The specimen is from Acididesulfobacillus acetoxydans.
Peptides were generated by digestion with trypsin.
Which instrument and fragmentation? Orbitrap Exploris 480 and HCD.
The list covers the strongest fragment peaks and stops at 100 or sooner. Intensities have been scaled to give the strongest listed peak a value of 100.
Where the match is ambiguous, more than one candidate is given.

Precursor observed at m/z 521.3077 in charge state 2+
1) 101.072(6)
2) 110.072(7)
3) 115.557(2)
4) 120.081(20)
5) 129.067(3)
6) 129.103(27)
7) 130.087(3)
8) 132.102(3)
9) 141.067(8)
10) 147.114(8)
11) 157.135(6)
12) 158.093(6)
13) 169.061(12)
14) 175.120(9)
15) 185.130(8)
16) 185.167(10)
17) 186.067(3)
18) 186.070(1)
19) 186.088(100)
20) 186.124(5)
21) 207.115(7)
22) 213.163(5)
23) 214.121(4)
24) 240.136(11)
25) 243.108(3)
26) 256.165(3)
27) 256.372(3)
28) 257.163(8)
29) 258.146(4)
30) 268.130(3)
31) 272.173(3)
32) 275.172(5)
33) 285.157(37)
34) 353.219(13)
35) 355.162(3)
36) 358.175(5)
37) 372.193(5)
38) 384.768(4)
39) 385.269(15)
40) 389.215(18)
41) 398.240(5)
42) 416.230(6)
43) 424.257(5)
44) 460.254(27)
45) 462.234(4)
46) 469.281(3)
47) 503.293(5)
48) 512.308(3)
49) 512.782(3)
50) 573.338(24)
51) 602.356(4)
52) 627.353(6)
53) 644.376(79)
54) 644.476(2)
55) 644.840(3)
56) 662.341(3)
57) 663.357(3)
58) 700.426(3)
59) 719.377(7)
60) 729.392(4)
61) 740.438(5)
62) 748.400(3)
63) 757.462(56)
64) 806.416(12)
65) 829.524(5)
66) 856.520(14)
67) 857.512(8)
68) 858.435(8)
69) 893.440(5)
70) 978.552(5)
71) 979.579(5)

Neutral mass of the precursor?
1040.601 Da, from (m/z − 1.00728) × 2.

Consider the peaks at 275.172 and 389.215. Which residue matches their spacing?
Observed difference: 114.043. Matching residue: asparagine (N). Residue mass: 114.043.

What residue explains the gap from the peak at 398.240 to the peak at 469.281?
The separation is 71.041, consistent with alanine (A) at residue mass 71.037.

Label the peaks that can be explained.
101.07 imm. Q, 129.10 y1-H2O, 130.09 y1-NH3, 147.11 y1, 157.14 internal IA-CO, 158.09 a2, 169.06 b2-NH3, 185.13 internal IA, 186.09 b2, 186.12 internal NV-CO, 214.12 internal NV, 243.11 internal NQ, 256.17 internal AIA, 257.16 a3, 258.15 y2-NH3, 268.13 b3-NH3, 275.17 y2, 285.16 b3, 372.19 y3-NH3, 389.22 y3, 398.24 b4, 460.25 y4, 469.28 b5, 512.31 precursor-H2O²⁺, 573.34 y5, 627.35 y6-NH3, 644.38 y6, 740.44 y7-NH3, 757.46 y7

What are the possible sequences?
ANVIAIANQK, near certain

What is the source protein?
Sporulation initiation inhibitor protein Soj (DEACI_0443, A0A8S0WL41), residues 2 to 11.